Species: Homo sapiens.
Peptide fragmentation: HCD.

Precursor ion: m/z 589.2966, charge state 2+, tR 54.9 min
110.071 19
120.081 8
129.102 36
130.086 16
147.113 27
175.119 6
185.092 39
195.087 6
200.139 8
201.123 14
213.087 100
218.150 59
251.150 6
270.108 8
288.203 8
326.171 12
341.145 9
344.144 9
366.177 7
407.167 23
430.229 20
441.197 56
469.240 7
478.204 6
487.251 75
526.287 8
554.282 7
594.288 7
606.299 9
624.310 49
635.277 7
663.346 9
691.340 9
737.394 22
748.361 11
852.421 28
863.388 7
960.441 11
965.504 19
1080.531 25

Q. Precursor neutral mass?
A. A neutral mass of 1176.579 Da follows from (m/z − 1.00728) × 2.

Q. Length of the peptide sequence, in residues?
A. The peptide is 11 residues long.

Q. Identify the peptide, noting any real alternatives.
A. PDIDIHGPDAK - 0.99

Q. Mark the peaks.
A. 110.071 = H immonium; 129.102 = y1-18; 130.086 = y1-17; 147.113 = y1; 185.092 = a2; 195.087 = int(HG); 200.139 = y2-18; 201.123 = y2-17; 213.087 = b2; 218.150 = y2; 251.150 = int(IH); 270.108 = int(GPD); 326.171 = b3; 341.145 = int(GPDA); 344.144 = int(DID); 366.177 = int(DIH); 407.167 = int(HGPD); 430.229 = y4; 441.197 = b4; 469.240 = y5-18; 487.251 = y5; 526.287 = a5; 554.282 = b5; 606.299 = y6-18; 624.310 = y6; 663.346 = a6; 691.340 = b6; 737.394 = y7; 748.361 = b7; 852.421 = y8; 960.441 = b9; 965.504 = y9; 1080.531 = y10

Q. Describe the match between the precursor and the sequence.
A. The m/z calculates to 589.2960, so the error is +1.0 ppm.